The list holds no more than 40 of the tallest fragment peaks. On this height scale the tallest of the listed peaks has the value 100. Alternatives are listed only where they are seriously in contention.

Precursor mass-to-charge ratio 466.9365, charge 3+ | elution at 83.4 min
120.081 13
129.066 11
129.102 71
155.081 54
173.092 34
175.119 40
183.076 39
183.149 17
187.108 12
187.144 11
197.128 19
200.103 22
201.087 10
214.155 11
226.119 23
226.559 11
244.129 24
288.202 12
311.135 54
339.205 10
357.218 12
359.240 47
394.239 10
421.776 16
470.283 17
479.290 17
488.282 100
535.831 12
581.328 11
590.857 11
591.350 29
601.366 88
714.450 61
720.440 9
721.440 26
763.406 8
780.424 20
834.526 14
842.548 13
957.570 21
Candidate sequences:
* EAQIDKLLEALR | 99%
Molecular formula: C61H107N17O20 | Backbone bonds with an ion: 10 of 11 | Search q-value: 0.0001 | Species: Fervidobacterium pennivorans | Order not fixed by the main ion series: E1-A2
Peaks accounted for:
a2: 173.092
y1: 175.119
b2-H2O: 183.076
AQ internal: 200.103
b2: 201.087
DK internal: 244.129
y2: 288.202
b3-H2O: 311.135
y3: 359.240
y7 2+: 421.776
y8-H2O 2+: 470.283
y8 2+: 479.290
y4: 488.282
y9 2+: 535.831
y10-H2O 2+: 590.857
y10-NH3 2+: 591.350
y5: 601.366
y6: 714.450
b7-H2O: 780.424
y7: 842.548
y8: 957.570

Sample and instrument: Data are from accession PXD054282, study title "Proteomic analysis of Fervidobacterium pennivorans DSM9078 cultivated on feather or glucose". Species sampled: Fervidobacterium pennivorans DSM 9078. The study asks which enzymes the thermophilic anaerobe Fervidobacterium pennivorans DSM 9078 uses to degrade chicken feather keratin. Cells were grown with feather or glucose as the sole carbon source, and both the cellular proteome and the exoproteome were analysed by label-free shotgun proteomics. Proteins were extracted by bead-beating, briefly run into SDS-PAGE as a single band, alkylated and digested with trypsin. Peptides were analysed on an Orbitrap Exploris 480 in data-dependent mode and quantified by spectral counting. Sample conditions: strain: DSM 9078; genome: CP003260. The enzyme used for digestion was trypsin. These spectra were measured on Orbitrap Exploris 480.